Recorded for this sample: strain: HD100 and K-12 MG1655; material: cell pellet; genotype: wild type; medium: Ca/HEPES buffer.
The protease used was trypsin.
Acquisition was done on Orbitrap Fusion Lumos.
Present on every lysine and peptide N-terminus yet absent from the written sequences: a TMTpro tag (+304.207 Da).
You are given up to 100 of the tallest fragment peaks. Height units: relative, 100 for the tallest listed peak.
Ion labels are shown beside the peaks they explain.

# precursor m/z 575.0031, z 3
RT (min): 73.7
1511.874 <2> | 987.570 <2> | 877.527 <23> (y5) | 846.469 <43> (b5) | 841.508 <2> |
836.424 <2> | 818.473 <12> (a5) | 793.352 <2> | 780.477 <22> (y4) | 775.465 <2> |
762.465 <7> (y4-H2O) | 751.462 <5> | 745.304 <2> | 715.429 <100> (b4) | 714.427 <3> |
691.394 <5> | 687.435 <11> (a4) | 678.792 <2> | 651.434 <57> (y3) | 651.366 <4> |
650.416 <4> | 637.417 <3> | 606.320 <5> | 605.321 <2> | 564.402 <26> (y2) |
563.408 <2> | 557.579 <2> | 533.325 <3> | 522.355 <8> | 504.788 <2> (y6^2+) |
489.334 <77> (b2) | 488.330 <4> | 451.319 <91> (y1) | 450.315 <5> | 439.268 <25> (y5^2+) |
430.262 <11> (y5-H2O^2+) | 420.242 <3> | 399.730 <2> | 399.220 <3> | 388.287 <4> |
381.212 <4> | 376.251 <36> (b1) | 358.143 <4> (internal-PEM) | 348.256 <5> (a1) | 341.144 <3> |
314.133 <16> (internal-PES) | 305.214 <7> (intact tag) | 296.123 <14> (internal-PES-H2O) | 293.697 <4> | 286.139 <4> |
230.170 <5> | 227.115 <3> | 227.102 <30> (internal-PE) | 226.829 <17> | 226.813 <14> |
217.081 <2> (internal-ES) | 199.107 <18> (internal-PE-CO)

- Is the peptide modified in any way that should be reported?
  No.

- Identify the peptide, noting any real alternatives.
    ALPEMPESLK (high, 99%)

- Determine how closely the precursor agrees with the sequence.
  m/z calculated: 575.0034. Resulting error: -0.5 ppm.

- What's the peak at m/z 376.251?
  The signal at m/z 376.251 corresponds to b1, namely the first residue (A), charge 1+.

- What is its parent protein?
  Regulator of cysteine desulfurase activity (sufE, Q6MLP6), residues 33 to 42.